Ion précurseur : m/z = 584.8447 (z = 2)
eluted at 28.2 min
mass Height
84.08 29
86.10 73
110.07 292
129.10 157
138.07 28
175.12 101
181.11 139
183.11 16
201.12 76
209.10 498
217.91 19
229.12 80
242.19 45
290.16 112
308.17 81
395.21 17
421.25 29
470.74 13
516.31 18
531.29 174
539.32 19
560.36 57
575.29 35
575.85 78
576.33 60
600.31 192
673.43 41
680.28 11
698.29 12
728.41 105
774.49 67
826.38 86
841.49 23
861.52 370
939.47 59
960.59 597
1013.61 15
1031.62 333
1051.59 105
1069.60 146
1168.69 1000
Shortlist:
- HAVSTLGISKR - almost certain, 99%
Mods: none
Formula: C50H89N17O15
Theoretical neutral mass: 1167.6724 Da
Cleavages seen: 7 of 10
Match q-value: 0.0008
Source protein: Inactive hydroxysteroid dehydrogenase-like protein 1 (HSDL1, Q3SXM5)
Peaks accounted for: y(1) at 175.12, y(5) at 560.36, y(6) at 673.43, y(7) at 774.49, y(8) at 861.52, y(9) at 960.59, y(10) at 1031.62, y(10)++ at 516.31, b(2) at 209.10, b(3) at 308.17, b(4) at 395.21, y(10)-H2O at 1013.61, b(3)-H2O at 290.16, a(2) at 181.11, prec-NH3++ at 576.33, prec at 1168.69, internal IS-H2O at 183.11, internal IS at 201.12, immonium K-NH3 at 84.08, immonium L/I at 86.10, immonium H at 110.07

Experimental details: Sample: Homo sapiens. These are peptides measured without any protease digest. Acquisition instrument: orbitrap.